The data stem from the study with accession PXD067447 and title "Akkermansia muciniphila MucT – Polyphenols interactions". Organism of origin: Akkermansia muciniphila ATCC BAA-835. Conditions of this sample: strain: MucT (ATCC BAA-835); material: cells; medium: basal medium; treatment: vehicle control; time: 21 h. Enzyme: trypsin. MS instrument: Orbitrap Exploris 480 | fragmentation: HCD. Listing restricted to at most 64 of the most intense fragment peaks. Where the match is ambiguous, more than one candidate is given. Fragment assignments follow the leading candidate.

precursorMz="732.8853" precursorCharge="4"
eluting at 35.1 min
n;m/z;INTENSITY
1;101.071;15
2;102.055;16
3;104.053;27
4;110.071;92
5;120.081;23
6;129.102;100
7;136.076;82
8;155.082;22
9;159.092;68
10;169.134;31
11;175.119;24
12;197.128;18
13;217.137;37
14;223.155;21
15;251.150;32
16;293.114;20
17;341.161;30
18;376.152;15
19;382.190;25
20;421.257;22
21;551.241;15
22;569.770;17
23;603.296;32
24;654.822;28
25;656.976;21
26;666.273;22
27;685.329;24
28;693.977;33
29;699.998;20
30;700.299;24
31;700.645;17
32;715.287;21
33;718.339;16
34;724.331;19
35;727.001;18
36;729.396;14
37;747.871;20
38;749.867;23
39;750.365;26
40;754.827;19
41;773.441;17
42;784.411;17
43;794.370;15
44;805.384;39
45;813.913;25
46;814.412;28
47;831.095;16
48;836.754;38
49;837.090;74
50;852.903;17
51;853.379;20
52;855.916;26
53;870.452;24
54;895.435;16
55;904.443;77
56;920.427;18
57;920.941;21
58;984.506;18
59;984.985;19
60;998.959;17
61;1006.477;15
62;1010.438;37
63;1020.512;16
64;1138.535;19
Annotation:
102.06 → immonium E
110.07 → immonium H
120.08 → immonium F
175.12 → y1
223.16 → a2
251.15 → b2
382.19 → y6++
421.26 → b4
603.30 → y11-NH3++
749.87 → y13++
750.37 → y13++ 13C
805.38 → y14-NH3++
813.91 → y14++
814.41 → y14++ 13C
836.75 → y23+++
837.09 → y23+++ 13C
870.45 → y15++
984.51 → y17++
Peptide: HLGIPAETAAEVLKEFAPPGHRCETVR (probable)
Modifications: none
Elemental formula: C129H206N38O38S
Calculated mass: 2927.5076 Da
Intensity explained: 33%
Backbone bonds with an ion: 8 of 26
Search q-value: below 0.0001
Protein match: UDP-N-acetylmuramoylalanine--D-glutamate ligase (murD, B2UPV8)
Protein positions: 277-303
Measured neutral mass: 2927.512 Da